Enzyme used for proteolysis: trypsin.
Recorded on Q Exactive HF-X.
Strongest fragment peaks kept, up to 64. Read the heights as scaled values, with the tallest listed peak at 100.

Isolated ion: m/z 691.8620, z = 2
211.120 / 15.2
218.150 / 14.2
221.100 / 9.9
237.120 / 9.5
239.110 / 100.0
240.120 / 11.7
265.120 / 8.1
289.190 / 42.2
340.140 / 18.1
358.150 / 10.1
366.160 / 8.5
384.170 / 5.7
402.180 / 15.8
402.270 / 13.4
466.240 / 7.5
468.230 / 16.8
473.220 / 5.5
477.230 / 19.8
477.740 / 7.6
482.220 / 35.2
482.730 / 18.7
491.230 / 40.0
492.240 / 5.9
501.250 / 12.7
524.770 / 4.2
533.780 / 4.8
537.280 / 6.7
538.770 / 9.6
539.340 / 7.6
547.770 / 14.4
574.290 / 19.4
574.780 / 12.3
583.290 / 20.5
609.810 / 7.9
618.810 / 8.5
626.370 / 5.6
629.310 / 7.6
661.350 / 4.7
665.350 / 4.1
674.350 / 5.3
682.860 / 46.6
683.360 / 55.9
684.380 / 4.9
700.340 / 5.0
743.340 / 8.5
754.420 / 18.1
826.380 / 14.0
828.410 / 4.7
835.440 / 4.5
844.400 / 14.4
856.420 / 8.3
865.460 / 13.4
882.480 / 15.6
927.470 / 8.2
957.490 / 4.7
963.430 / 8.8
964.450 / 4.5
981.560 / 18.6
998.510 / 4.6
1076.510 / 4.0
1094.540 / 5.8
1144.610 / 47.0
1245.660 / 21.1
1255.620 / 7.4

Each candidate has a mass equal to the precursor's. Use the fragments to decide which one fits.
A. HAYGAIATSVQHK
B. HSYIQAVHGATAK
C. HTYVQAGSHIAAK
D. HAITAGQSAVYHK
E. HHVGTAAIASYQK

Answer C: HTYVQAGSHIAAK. Looking at matched b and y ions, we get 2 for A, 9 for B, 21 for C, 2 for D and 3 for E.

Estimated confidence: very high, 99%
Identified fragments: 211.12 a2 | 218.15 y2 | 221.10 b2-H2O | 239.11 b2 | 265.12 TY internal | 289.19 y3 | 384.17 b3-H2O | 402.18 b3 | 402.27 y4 | 482.22 b9-H2O++ | 491.23 b9++ | 501.25 b4 | 538.77 b10-H2O++ | 539.34 y5 | 547.77 b10++ | 574.29 b11-H2O++ | 574.78 b11-NH3++ | 583.29 b11++ | 609.81 b12-H2O++ | 618.81 b12++ | 626.37 y6 | 629.31 b5 | 682.86 parent-H2O++ | 683.36 parent-NH3++ | 700.34 b6 | 754.42 y8 | 826.38 b8-H2O | 844.40 b8 | 865.46 y9-NH3 | 882.48 y9 | 963.43 b9-H2O | 981.56 y10 | 1076.51 b10-H2O | 1094.54 b10 | 1144.61 y11 | 1245.66 y12